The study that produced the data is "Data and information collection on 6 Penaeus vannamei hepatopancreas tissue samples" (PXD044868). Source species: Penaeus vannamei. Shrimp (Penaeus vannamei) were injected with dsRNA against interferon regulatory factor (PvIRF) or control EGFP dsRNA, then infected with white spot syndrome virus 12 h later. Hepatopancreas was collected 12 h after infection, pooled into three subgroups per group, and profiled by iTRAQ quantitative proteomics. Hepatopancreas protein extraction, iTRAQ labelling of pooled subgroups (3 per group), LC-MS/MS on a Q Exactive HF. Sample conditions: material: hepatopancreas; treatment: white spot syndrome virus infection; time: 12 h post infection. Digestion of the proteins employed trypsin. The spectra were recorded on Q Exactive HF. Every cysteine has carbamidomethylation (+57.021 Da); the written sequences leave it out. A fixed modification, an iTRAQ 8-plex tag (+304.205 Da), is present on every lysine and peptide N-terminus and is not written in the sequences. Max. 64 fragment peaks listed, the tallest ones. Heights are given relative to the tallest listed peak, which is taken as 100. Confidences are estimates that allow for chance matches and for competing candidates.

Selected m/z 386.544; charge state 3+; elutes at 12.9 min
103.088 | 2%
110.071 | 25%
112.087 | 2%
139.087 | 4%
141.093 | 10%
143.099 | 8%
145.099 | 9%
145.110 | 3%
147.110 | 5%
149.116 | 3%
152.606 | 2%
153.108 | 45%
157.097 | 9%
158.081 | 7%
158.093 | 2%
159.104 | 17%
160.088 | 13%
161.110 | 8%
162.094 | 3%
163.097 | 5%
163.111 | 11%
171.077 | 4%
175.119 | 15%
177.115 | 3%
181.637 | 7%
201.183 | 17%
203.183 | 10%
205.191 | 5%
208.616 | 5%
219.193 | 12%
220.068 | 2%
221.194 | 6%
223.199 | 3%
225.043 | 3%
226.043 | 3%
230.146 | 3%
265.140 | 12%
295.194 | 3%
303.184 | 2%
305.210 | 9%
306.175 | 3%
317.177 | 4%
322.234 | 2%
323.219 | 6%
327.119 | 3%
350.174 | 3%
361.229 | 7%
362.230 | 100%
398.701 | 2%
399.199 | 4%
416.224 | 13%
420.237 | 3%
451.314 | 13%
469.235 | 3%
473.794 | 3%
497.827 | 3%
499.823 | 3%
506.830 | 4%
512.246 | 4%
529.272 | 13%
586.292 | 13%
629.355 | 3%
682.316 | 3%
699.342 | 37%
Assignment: GPP(ox)GP(ox)P(ox)GAR
P(correct): 75%
Identified fragments:
y1: 175.119
y4: 416.224
y4++: 208.616
y5: 529.272
y5++: 265.140
y6: 586.292
y7: 699.342
y7++: 350.174
y8++: 398.701
b1: 362.230
b4: 629.355
y1-NH3: 158.093
y4-NH3: 399.199
y5-NH3: 512.246
y7-NH3: 682.316
internal P(ox)G: 171.077
imm(R-NH3): 112.087
cleaved tag: 305.210